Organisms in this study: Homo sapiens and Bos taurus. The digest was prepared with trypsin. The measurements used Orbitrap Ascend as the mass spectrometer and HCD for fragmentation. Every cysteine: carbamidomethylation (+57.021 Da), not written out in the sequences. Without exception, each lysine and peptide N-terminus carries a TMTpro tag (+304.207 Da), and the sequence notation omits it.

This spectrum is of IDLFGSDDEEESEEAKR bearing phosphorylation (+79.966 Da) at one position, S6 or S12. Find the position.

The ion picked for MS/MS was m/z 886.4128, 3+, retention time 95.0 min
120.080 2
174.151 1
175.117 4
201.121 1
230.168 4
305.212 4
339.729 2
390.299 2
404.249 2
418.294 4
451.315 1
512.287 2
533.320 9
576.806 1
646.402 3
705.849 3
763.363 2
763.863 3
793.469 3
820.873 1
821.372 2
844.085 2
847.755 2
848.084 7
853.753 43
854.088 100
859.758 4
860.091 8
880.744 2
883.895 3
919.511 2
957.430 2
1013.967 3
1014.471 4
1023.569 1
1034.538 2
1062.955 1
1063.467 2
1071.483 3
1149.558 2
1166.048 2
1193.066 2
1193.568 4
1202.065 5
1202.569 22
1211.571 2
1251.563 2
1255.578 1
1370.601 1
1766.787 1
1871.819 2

The assignment to S6 agrees with y6++ at 512.287, y9++ at 705.849 and y10++ at 763.363, while the assignment to S12 does not. The site turns out to be S6: IDLFGS(ph)DDEEESEEAKR.

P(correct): 99%
Interpreted peaks:
immonium F: 120.08
y1: 175.12
cleaved tag: 305.21
y3++: 339.73
a1: 390.30
y4++: 404.25
b1: 418.29
y6++: 512.29
b2: 533.32
y7++: 576.81
b3: 646.40
y9++: 705.85
y10++: 763.36
y10++ 13C: 763.86
b4: 793.47
y11++: 820.87
y11++ 13C: 821.37
p-H3PO4+++: 853.75
p-H3PO4+++ 13C: 854.09
p-NH3+++: 880.74
y13-H3PO4++: 883.90
b6-H3PO4: 919.51
y14-H3PO4++: 957.43
y15-H3PO4++: 1013.97
y15-H3PO4++ 13C: 1014.47
y6: 1023.57
b7-H3PO4: 1034.54
y15++: 1062.96
y16-H3PO4++: 1071.48
b8-H3PO4: 1149.56
b16-H3PO4++: 1193.07
b16-H3PO4++ 13C: 1193.57
y13-H3PO4: 1766.79